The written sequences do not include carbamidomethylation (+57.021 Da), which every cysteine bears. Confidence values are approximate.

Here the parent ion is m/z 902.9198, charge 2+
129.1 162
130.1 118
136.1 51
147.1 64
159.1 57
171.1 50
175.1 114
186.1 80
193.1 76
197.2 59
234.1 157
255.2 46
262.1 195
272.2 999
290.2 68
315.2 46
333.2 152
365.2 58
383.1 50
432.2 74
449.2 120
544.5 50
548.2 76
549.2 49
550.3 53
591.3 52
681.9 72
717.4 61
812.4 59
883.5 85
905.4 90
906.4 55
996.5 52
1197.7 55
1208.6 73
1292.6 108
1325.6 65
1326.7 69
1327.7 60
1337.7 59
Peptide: NFAAGM[Oxidation]SGGIAYVYDPR (high, 99%)
Modified residues: oxidation on M6
Monoisotopic mass: 1803.8250 Da
Precursor mass error: +0.0 ppm
Cleavages seen: 9 of 16
Precursor neutral mass: 1803.825 Da
Residues the ladder does not order: N1-F2, A4-M6, S7-G9, Y12-V13, Y14-D15
Labelled peaks: 136.1 imm. Y, 175.1 y1, 234.1 a2, 255.2 y2-17, 262.1 b2, 272.2 y2, 315.2 b3-18, 333.2 b3, 550.3 y4, 591.3 b6-17, 812.4 y6, 883.5 y7, 905.4 b10-17, 906.4 b10-17 iso1, 996.5 y8, 1197.7 y11, 1326.7 y12-18, 1327.7 y12-18 iso1

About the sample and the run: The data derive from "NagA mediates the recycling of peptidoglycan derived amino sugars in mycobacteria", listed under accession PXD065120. Taxonomy: Mycolicibacterium smegmatis. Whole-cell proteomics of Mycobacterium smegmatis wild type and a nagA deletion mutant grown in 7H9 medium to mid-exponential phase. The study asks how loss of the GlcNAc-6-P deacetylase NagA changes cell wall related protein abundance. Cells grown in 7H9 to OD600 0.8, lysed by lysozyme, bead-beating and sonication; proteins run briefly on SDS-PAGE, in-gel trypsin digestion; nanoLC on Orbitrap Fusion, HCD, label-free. Experimental condition: material: whole cells; medium: Middlebrook 7H9; time: mid-exponential phase (OD600 0.8); genotype: nagA deletion mutant. Digested with trypsin. Mass spectrometer: Orbitrap Fusion. The fragment scans are low resolution (about ±0.5 m/z).